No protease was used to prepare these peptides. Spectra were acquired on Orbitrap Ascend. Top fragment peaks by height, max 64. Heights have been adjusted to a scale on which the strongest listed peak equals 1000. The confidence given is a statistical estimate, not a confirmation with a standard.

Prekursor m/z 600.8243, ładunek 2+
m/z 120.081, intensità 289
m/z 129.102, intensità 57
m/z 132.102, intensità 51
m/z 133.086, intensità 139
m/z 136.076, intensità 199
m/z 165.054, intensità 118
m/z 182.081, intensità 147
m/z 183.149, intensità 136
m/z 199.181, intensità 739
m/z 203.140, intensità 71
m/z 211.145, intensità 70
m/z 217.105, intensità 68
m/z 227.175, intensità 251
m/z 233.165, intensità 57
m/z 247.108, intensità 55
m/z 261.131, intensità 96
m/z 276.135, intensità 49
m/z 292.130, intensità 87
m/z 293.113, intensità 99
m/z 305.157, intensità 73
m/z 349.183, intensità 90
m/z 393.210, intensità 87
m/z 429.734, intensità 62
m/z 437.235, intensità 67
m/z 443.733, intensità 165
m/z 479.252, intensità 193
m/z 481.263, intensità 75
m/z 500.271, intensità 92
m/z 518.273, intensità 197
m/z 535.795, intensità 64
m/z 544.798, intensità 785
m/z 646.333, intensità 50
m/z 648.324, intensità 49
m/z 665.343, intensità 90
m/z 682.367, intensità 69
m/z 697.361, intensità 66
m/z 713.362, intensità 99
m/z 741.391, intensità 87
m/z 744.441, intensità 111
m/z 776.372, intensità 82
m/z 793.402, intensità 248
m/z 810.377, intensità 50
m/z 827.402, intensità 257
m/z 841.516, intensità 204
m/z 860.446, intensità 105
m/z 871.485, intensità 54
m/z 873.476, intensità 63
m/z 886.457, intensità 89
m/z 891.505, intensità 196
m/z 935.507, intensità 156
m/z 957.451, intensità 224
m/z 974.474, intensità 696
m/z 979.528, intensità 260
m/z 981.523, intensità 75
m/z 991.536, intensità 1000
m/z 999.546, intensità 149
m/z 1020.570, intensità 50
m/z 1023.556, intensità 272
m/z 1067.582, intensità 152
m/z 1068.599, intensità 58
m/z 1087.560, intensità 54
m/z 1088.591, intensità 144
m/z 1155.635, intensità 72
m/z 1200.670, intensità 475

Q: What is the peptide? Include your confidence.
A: LLFNKQFQY (0.99)

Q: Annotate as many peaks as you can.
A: 120.081 immonium F | 136.076 immonium Y | 182.081 y1 | 199.181 a2 | 227.175 b2 | 292.130 y2-H2O | 293.113 y2-NH3 | 518.273 int(FNKQ) | 713.362 y5 | 744.441 b6 | 810.377 y6-NH3 | 827.402 y6 | 891.505 b7 | 957.451 y7-NH3 | 974.474 y7 | 1087.560 y8

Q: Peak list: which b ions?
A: b2, b6 and b7.

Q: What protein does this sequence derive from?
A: Prostaglandin G/H synthase 2 (PTGS2, P35354), residues 351 to 359.

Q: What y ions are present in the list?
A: y1, y5, y6, y7 and y8.